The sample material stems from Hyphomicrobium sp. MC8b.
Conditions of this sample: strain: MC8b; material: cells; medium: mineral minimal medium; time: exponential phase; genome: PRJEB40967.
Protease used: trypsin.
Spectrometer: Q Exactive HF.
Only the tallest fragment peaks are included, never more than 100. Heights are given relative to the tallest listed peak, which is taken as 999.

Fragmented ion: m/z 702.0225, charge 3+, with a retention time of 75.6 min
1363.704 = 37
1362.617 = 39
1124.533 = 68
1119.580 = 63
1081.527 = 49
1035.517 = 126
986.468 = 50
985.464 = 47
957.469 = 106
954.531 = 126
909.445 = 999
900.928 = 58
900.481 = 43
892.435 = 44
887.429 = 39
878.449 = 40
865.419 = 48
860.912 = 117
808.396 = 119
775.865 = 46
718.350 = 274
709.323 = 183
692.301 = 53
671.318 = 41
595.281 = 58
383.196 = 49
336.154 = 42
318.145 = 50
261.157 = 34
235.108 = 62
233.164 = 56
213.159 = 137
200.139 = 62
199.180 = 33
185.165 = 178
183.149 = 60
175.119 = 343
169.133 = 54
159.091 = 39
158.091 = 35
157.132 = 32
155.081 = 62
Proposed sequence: SAKPGIDFFPLTVNYQER plus a sodium ion in place of a proton (+21.982 Da), site not determined - 0.40; else something else - 0.60
Observed mass: 2103.046 Da
Peak annotations:
909.45,y7
175.12,y1
709.32,y5
808.40,y6
860.91,y14^2
1119.58,y9
155.08,int(PG)
200.14,int(AK)
595.28,y4
900.93,y15-NH3^2
692.30,y5-NH3
986.47,b9+i
985.46,b9
775.87,y12^2
892.44,b16-NH3^2
158.09,y1-NH3